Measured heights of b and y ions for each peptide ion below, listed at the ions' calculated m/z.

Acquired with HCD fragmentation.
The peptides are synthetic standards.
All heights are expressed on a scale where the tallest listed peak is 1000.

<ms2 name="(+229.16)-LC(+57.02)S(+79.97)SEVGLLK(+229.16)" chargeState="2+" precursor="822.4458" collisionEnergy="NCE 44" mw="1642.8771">
<mass>343.254 376.276 489.360 503.285 602.444 659.465 758.534 974.608</mass>
<I>900 1000 460 320 150 420 170 60</I>
<ion>"b1" "y1" "y2" "b2" "y3" "y4" "y5" "y7"</ion>
</ms2>

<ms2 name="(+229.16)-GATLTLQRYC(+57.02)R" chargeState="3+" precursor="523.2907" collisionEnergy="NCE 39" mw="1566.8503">
<mass>175.119 287.192 327.661 335.150 358.229 391.690 448.232 459.276 498.213 498.756 535.830 555.298 572.361 605.822 617.361 641.340 673.408 697.377 786.492 914.551</mass>
<I>590 70 30 130 280 50 70 1000 410 60 240 60 780 90 60 90 610 230 110 20</I>
<ion>"y1" "b1" "y4^2" "y2" "b2" "y5^2" "y6^2" "b3" "y3" "y7^2" "b8^2" "y8^2" "b4" "y9^2" "b9^2" "y10^2" "b5" "b10^2" "b6" "b7"</ion>
</ms2>

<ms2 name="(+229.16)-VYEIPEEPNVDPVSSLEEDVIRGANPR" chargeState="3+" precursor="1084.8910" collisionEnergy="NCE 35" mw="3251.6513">
<mass>175.119 272.172 329.239 441.767 492.302 499.281 514.273 563.802 621.345 684.865 728.381 734.429 771.897 869.958 882.527 927.471 960.524 997.554 1082.553 1089.567 1126.596 1147.075 1260.122 1300.662 1316.664 1381.186 1462.717 1514.758 1738.908</mass>
<I>20 40 100 120 50 40 40 30 340 10 10 300 20 1000 50 10 40 20 130 130 10 30 230 10 40 20 40 80 40</I>
<ion>"y1" "y2" "b1" "y8^2" "b2" "y9^2" "y5" "y10^2" "b3" "y12^2" "y13^2" "b4" "y14^2" "y16^2" "y8" "y17^2" "b6" "y9" "y20^2" "b7" "y10" "y21^2" "y23^2" "b9" "y24^2" "y25^2" "y26^2" "b11" "y16"</ion>
</ms2>

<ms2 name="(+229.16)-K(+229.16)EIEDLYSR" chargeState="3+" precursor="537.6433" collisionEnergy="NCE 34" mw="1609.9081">
<mass>175.119 294.218 358.739 415.281 425.214 479.802 537.316 538.298 593.858 653.325 675.389 718.906 782.368 895.452</mass>
<I>80 30 100 30 10 40 830 1000 120 20 40 40 20 10</I>
<ion>"y1" "b1^2" "b2^2" "b3^2" "y3" "b4^2" "b5^2" "y4" "b6^2" "y5" "b7^2" "b8^2" "y6" "y7"</ion>
</ms2>

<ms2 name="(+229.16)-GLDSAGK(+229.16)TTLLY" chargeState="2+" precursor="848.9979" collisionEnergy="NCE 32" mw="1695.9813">
<mass>287.192 295.165 400.276 515.303 544.329 594.853 602.335 645.377 673.372 701.919 730.393 758.461 967.603 1024.624 1087.651 1095.661 1182.693 1297.720 1410.804</mass>
<I>60 20 70 480 120 160 60 560 60 1000 30 1000 20 60 10 30 200 40 20</I>
<ion>"b1" "y2" "b2" "b3" "b7^2" "b8^2" "b4" "b9^2" "b5" "b10^2" "b6" "b11^2" "y6" "y7" "b7" "y8" "y9" "y10" "y11"</ion>
</ms2>

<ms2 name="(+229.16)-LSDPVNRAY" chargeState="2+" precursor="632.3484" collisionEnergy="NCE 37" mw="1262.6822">
<mass>182.081 253.118 343.254 409.219 430.286 506.293 523.262 541.811 545.313 642.366 719.383 741.434 834.410 855.477 921.442</mass>
<I>30 10 90 20 60 60 20 10 920 80 1000 100 10 30 40</I>
<ion>"y1" "y2" "b1" "y3" "b2" "b7^2" "y4" "b8^2" "b3" "b4" "y6" "b5" "y7" "b6" "y8"</ion>
</ms2>

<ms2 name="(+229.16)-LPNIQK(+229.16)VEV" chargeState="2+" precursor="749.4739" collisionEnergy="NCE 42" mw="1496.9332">
<mass>343.254 440.307 554.350 576.879 578.350 626.413 667.434 690.934 703.455 795.493 831.514 944.598 1058.641 1155.693</mass>
<I>1000 40 160 130 10 50 110 60 230 110 160 80 50 350</I>
<ion>"b1" "b2" "b3" "b6^2" "y8^2" "b7^2" "b4" "b8^2" "y4" "b5" "y5" "y6" "y7" "y8"</ion>
</ms2>

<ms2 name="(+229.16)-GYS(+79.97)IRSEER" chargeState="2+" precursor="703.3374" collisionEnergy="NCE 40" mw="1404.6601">
<mass>175.119 287.192 304.162 433.204 450.255 520.236 676.337</mass>
<I>1000 300 780 60 260 150 20</I>
<ion>"y1" "b1" "y2" "y3" "b2" "y4" "y5"</ion>
</ms2>

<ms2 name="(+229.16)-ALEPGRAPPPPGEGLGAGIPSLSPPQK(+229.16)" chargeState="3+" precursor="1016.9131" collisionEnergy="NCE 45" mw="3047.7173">
<mass>301.207 349.724 376.276 414.291 427.258 462.777 504.334 511.303 543.334 559.830 601.387 608.356 640.387 656.882 685.393 697.408 698.440 749.914 778.425 785.472 834.967 853.509 863.478 898.556 898.996 924.546 927.507 985.588 1021.599 1082.641 1098.615 1118.652 1215.705 1369.779 1498.822 1555.843</mass>
<I>420 110 430 270 100 30 210 90 680 190 710 140 20 20 40 90 1000 120 200 180 90 190 230 30 70 80 110 30 40 80 40 20 10 10 20 20</I>
<ion>"b1" "y4^2" "y1" "b2" "b6^2" "b7^2" "y2" "b8^2" "b3" "b9^2" "y3" "b10^2" "b4" "b11^2" "b12^2" "b5" "y4" "b13^2" "b14^2" "y5" "b15^2" "b6" "b16^2" "y6" "b17^2" "b7" "b18^2" "y7" "b8" "y8" "y21^2" "b9" "b10" "b12" "b13" "b14"</ion>
</ms2>

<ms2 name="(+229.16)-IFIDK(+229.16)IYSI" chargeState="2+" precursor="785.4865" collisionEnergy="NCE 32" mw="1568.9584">
<mass>219.134 343.254 382.197 490.323 538.349 594.891 603.407 676.423 718.434 719.939 852.539 967.566 1075.692 1080.650 1188.776 1227.719</mass>
<I>20 660 20 300 410 810 160 1000 620 600 490 170 10 150 20 430</I>
<ion>"y2" "b1" "y3" "b2" "b5^2" "b6^2" "b3" "b7^2" "b4" "b8^2" "y5" "y6" "b5" "y7" "b6" "y8"</ion>
</ms2>

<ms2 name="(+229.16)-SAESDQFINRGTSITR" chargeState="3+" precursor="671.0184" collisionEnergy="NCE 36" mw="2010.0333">
<mass>175.119 317.202 517.282 604.314 634.352 646.857 689.352 719.341 747.887 811.902 812.408 847.399 847.926 868.444 918.968 994.468</mass>
<I>615 154 154 154 231 1000 77 615 154 231 231 385 77 154 308 231</I>
<ion>"y1" "b1" "b3" "b4" "y6" "y11^2" "b10^2" "b5" "y13^2" "b13^2" "y14^2" "b6" "y15^2" "b14^2" "b15^2" "b7"</ion>
</ms2>

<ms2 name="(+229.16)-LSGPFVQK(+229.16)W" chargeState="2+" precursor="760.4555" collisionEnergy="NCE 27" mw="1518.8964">
<mass>343.254 430.286 487.308 517.305 562.355 589.332 658.411 690.414 731.429 789.482 830.497 958.556 1033.603 1090.625 1177.657</mass>
<I>720 390 340 20 280 30 1000 410 210 180 350 160 250 330 670</I>
<ion>"b1" "b2" "b3" "y6^2" "y2" "y8^2" "b8^2" "y3" "b5" "y4" "b6" "b7" "y6" "y7" "y8"</ion>
</ms2>

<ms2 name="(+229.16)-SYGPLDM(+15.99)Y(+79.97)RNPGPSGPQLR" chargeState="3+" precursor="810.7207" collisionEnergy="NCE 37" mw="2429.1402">
<mass>175.119 288.203 317.202 377.714 454.751 480.266 513.314 537.287 570.336 589.823 657.368 711.338 747.424 754.421 761.834 838.871 862.451 898.911 908.495 959.424 1009.486 1022.538</mass>
<I>560 80 410 80 170 330 180 440 240 100 80 120 240 340 210 70 790 50 1000 60 60 270</I>
<ion>"y1" "y2" "b1" "y7^2" "y9^2" "b2" "y4" "b3" "y5" "y11^2" "y6" "y12^2" "b5" "y7" "b10^2" "b12^2" "b6" "y15^2" "y9" "b15^2" "b7" "y10"</ion>
</ms2>